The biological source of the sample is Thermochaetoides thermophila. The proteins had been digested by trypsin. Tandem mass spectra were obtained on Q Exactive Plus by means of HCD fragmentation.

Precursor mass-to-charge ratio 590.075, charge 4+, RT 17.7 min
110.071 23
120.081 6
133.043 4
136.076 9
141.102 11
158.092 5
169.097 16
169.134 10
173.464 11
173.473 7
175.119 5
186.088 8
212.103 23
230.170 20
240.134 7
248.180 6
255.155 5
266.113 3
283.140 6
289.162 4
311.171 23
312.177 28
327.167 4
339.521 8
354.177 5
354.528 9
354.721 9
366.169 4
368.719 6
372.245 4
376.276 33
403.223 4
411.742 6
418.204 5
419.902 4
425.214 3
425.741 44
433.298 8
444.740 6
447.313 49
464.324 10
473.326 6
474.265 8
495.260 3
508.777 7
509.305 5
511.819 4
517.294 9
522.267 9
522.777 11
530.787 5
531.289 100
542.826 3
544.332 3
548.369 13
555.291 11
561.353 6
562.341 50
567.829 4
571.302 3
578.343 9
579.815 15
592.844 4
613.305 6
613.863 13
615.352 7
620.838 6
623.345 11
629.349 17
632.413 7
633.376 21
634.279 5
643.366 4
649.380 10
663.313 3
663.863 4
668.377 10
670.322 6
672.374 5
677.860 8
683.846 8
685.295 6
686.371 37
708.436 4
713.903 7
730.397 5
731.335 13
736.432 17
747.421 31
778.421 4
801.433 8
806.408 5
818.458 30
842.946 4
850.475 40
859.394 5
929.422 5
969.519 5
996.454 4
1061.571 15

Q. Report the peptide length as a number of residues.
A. 19 residues.

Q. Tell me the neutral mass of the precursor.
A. Evaluating 4 × (m/z − 1.00728) gives 2356.271 Da.

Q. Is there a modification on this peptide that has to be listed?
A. Yep: a TMT 6/10/11-plex tag on the N-terminus and a TMT 6/10/11-plex tag on K19.

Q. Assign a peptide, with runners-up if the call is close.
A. (+229.16)-AAHNINPNPVNPAANADAK(+229.16)
Estimated probability: 99%

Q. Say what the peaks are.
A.
531.289	b_8^2
562.341	y_3
447.313	y_2
425.741	b_6^2
850.475	b_6
686.371	b_11^2
376.276	y_1
747.421	y_5
818.458	y_6
312.177	b_4^2
311.171	internal-NPV
212.103	internal-NP
110.071	imm(H)
633.376	y_4
230.170	intact tag
736.432	b_5
629.349	b_10^2
169.097	internal-PA
579.815	b_9^2
1061.571	b_8
141.102	internal-PA-CO
522.777	b_8-NH3^2
623.345	b_4
522.267	internal-PNPVN
474.265	b_7^2
801.433	y_6-NH3
186.088	internal-AN
677.860	b_11-NH3^2
240.134	internal-PAA
283.140	internal-NPA
620.838	b_10-NH3^2
368.719	b_5^2
509.305	b_3
730.397	y_5-NH3
354.177	internal-NPAA
969.519	y_8-NH3
255.155	b_3^2
158.092	internal-AN-CO
372.245	b_2
708.436	a_5
544.332	y_3-H2O
425.214	internal-NPVN
571.302	b_9-NH3^2

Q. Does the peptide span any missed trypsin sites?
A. Zero missed sites.

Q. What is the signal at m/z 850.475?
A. The signal at m/z 850.475 is annotated b_6: the first 6 residues (AAHNIN), charge 1+.